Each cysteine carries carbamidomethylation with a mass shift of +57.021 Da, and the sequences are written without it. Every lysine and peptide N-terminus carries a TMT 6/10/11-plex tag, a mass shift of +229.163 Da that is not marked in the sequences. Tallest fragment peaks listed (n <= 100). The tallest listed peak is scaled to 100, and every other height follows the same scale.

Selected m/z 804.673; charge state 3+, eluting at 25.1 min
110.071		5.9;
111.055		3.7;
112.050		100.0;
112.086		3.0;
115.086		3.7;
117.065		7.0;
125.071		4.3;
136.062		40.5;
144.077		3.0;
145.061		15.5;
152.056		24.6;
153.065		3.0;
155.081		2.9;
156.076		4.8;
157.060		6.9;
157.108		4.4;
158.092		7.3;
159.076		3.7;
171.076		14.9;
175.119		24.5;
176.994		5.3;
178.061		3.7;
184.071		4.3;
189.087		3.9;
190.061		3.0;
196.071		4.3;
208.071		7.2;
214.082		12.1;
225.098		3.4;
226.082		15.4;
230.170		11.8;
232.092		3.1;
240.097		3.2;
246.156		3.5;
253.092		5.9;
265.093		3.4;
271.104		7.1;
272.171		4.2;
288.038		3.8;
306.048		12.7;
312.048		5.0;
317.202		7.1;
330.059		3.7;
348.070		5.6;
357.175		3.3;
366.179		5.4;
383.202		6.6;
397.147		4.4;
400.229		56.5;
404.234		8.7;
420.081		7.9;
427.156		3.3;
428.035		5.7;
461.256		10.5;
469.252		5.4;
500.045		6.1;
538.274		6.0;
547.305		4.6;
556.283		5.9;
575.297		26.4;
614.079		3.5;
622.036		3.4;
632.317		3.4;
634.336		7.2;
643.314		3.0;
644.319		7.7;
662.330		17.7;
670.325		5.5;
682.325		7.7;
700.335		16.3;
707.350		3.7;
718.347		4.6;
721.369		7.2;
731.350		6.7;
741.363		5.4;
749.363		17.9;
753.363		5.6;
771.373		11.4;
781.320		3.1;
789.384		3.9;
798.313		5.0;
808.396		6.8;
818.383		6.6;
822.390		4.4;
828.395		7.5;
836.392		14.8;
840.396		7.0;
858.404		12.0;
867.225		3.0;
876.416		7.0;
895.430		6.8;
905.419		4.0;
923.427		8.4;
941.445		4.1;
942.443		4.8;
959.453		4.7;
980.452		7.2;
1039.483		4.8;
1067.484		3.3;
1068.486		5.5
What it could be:
  SSGNSSSSGSGSGSTSAGSSS(ph)PGAR (prob. 95%)
PTMs: phosphorylation on S21; Share of listed intensity explained: 44%; Species: Homo sapiens
Peaks accounted for: 175.119 = y1+; 246.156 = y2+; 400.229 = y4+; 798.313 = y8+; 317.202 = b1+; 404.234 = b2+; 461.256 = b3+; 575.297 = b4+; 662.330 = b5+; 749.363 = b6+; 836.392 = b7+; 923.427 = b8+; 980.452 = b9+; 1067.484 = b10+; 157.108 = y1-H2O+; 158.092 = y1-NH3+; 383.202 = y4-NH3+; 469.252 = y5-H3PO4+; 556.283 = y6-H3PO4+; 643.314 = y7-H3PO4+; 700.335 = y8-H3PO4+; 771.373 = y9-H3PO4+; 858.404 = y10-H3PO4+; 959.453 = y11-H3PO4+; 644.319 = b5-H2O+; 731.350 = b6-H2O+; 818.383 = b7-H2O+; 905.419 = b8-H2O+; 547.305 = a4+; 634.336 = a5+; 721.369 = a6+; 808.396 = a7+; 895.430 = a8+; 1039.483 = a10+; 214.082 = internal-SSG-H2O; 232.092 = internal-SSG; 112.086 = imm(R-NH3); 230.170 = intact tag

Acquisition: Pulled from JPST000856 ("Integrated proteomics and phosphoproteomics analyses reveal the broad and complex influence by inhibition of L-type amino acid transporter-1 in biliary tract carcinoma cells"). organism=Homo sapiens. Conditions of this sample: strain: KKU-100; material: biliary tract cancer cells; extract: IMAC phosphopeptide enrichment. Protease: trypsin. Acquisition instrument: Q Exactive.